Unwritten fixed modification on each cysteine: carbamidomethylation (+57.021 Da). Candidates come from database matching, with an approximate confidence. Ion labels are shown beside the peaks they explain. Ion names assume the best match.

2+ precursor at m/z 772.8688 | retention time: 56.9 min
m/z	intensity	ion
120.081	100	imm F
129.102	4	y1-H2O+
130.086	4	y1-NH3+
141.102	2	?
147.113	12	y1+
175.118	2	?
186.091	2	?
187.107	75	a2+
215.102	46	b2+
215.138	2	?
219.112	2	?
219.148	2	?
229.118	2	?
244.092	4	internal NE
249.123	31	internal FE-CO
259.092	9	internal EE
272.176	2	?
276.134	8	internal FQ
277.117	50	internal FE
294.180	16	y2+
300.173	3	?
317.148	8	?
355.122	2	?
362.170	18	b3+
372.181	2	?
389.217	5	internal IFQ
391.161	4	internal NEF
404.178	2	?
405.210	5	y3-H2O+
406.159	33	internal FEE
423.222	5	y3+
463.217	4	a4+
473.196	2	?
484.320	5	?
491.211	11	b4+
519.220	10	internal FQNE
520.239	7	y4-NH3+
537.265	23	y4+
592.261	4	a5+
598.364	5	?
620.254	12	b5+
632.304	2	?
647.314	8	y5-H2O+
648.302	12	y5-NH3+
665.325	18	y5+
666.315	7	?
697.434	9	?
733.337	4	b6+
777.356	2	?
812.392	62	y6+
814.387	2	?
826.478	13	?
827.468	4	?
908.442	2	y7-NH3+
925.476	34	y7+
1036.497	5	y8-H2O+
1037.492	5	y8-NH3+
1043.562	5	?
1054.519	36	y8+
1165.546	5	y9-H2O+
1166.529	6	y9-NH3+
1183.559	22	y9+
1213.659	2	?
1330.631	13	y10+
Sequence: DVFEEIFQNEFK - 99%
Calculated monoisotopic mass: 1543.7195 Da
Share of listed intensity explained: 89%
Backbone bonds with an ion: 10 of 11
Measured neutral mass: 1543.723 Da
Probable second peptide in the scan: LWETFVSEDATLVEVNPLVR (3+, m/z 773.07): y1+ 175.118, y4+ 484.320, y5+ 598.364, y6+ 697.434, y7+ 826.478

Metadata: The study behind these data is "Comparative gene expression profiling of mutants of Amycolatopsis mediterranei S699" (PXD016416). Source organism: Amycolatopsis mediterranei S699. Sample details: material: cells. Proteins were proteolysed with trypsin. The measurements were made on Q Exactive.